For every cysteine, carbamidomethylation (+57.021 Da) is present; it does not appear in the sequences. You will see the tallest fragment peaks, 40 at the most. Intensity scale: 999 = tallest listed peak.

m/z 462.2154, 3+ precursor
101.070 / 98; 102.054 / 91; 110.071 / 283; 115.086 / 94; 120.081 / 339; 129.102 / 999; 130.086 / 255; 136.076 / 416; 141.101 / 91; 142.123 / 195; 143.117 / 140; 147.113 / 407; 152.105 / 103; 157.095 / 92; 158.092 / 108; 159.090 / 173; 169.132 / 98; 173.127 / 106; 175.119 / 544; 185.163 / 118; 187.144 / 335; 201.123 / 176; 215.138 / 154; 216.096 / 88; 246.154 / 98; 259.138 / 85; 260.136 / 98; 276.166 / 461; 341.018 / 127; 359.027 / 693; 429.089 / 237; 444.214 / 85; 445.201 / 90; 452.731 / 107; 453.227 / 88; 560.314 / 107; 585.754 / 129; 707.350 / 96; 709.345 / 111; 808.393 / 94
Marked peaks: no ion series assigned
Hits: no confident match
Measured neutral mass: 1383.624 Da

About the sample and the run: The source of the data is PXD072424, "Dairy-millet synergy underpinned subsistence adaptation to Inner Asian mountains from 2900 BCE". The material is from Homo sapiens. Conditions of this sample: material: dental calculus; extract: EDTA demineralization, FASP tryptic digest. The proteins were cleaved with trypsin. Run on Q Exactive HF.